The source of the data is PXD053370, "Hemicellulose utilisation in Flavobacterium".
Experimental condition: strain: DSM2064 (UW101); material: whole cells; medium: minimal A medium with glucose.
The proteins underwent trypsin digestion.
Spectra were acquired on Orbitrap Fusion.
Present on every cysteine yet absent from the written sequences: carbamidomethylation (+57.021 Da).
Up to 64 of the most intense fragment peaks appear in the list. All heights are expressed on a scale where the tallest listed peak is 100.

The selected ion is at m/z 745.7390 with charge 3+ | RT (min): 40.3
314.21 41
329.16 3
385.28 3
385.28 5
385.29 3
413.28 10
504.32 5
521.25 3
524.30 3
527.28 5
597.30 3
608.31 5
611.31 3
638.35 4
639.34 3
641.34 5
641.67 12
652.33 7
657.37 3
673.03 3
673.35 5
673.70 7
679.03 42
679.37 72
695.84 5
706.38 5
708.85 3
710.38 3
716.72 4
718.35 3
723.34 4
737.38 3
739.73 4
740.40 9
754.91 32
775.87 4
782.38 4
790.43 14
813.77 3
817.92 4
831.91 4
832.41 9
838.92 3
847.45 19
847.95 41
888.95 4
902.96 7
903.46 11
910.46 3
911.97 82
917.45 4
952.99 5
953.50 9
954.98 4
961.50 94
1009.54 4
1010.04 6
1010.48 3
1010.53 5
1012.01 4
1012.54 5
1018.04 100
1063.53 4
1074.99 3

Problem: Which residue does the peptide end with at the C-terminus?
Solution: K, lysine.

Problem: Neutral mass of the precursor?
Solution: The m/z less the proton mass (1.00728), all multiplied by 3, is 2234.195 Da.

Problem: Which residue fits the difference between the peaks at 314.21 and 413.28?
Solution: The spacing of 99.07 matches valine (V), whose residue mass is 99.07.

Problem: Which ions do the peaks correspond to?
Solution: 314.21 [b3], 413.28 [b4], 504.32 [y4], 524.30 [b5-H2O], 638.35 [b6-H2O], 639.34 [b6-NH3], 641.34 [y17+++], 679.03 [y18+++], 679.37 [y18+++ M+1], 706.38 [y12++], 710.38 [b7-NH3], 739.73 [p-H2O+++], 754.91 [y13++], 790.43 [y14++], 847.45 [y15++], 902.96 [y16-H2O++], 903.46 [y16-NH3++], 911.97 [y16++], 952.99 [y17-NH3++], 961.50 [b9], 1009.54 [y18-NH3++], 1010.04 [y18-NH3++ M+1], 1018.04 [y18++]

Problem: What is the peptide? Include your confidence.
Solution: SILVENAPHGDKEILDMLIK
P(correct): 0.99
Could also be: n/a